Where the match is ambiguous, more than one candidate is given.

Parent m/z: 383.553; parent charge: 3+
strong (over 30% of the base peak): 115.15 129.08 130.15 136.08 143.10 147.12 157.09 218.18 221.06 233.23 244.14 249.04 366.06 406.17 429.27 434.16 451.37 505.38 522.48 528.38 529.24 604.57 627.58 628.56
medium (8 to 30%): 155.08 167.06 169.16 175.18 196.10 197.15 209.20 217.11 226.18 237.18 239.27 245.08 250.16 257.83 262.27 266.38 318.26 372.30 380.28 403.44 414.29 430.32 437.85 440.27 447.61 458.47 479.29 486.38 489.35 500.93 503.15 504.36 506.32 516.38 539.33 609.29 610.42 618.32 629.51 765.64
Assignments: {"a2": 115.15, "b2": 143.10, "y1": 147.12, "y3": 372.30, "b8-18^2": 380.28, "y4": 429.27, "y4 13C": 430.32, "b9^2": 437.85, "y8^2": 447.61, "y5": 528.38, "y10^2": 539.33}
Peptide candidates:
1) AALEHVVGPQK (99%)
Modifications: none | Calculated monoisotopic mass: 1147.6350 Da | Explained intensity: 20% | Cleavages seen: 8 of 10 | Observed mass: 1147.637 Da | Residues whose order the peaks leave open: E4-V6

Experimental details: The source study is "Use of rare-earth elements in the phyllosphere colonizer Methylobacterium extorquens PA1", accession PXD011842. The sample derives from Methylorubrum extorquens PA1. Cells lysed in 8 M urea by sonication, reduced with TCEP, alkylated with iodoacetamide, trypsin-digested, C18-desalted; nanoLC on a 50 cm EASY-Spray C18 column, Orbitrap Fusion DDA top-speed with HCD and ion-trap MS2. Experimental condition: strain: PA1; material: bacterial cells. Digestion protease: trypsin. The instrument was Orbitrap Fusion, and the fragmentation method was HCD. Fragment tolerance: 0.5 m/z.